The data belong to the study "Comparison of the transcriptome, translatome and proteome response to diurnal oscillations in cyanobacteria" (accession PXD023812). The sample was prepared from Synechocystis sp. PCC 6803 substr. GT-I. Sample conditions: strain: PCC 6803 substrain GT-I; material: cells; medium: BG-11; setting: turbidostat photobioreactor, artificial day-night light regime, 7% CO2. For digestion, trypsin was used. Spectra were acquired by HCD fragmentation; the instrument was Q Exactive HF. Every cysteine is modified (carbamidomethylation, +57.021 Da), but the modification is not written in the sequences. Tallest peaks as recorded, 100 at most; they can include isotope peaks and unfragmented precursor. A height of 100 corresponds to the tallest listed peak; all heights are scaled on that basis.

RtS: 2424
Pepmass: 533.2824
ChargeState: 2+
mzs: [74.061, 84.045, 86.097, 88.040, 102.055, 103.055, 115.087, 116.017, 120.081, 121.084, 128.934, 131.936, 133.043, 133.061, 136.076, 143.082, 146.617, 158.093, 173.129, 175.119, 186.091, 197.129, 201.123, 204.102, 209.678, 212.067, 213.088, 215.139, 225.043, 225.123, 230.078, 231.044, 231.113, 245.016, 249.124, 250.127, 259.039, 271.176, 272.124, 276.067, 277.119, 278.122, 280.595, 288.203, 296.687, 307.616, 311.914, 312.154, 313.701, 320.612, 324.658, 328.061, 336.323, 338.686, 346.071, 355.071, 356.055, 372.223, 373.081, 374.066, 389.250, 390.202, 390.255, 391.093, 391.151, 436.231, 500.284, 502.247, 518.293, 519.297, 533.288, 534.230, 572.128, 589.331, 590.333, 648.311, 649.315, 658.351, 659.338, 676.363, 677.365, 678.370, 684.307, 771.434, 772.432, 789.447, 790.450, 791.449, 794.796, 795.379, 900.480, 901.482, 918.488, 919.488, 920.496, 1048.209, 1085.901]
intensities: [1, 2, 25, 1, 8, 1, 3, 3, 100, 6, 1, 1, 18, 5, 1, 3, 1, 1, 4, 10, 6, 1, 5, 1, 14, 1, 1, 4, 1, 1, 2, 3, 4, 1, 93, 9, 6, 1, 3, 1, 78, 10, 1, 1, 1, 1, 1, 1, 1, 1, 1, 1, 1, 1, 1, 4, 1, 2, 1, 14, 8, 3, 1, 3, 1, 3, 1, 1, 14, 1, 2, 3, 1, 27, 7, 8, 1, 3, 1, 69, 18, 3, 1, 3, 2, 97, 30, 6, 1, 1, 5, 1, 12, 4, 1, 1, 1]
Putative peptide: FELSAETLR
Conf.: 99%
PTMs: none | Chemical formula: C47H76N12O16 | Theoretical neutral mass: 1064.5502 Da | Bonds covered: 8 of 8 | Source protein: Sll0995 protein (sll0995, P73130) | Location: 162-170 | Organism: Synechocystis sp. | Residues whose order the peaks leave open: none
Annotation: imm(T) at 74.061, imm(E-H2O) at 84.045, imm(L/I) at 86.097, imm(E) at 102.055, imm(F) at 120.081, imm(F) isotope at 121.084, y1-NH3+ at 158.093, int(LS-CO) at 173.129, y1+ at 175.119, int(TL-H2O) at 197.129, int(LS) at 201.123, int(TL) at 215.139, a2+ at 249.124, a2+ isotope at 250.127, y2-NH3+ at 271.176, b2+ at 277.119, b2+ isotope at 278.122, y2+ at 288.203, y6++ at 338.686, y3-NH3+ at 372.223, y3+ at 389.250, b3+ at 390.202, y3+ isotope at 390.255, y4-H2O+ at 500.284, y4+ at 518.293, y4+ isotope at 519.297, y5+ at 589.331, y5+ isotope at 590.333, y6-H2O+ at 658.351, y6-NH3+ at 659.338, y6+ at 676.363, y6+ isotope at 677.365, y6+ 2nd isotope at 678.370, y7-H2O+ at 771.434, y7-H2O+ isotope at 772.432, y7+ at 789.447, y7+ isotope at 790.450, y7+ 2nd isotope at 791.449, y8-H2O+ at 900.480, y8-H2O+ isotope at 901.482, y8+ at 918.488, y8+ isotope at 919.488, y8+ 2nd isotope at 920.496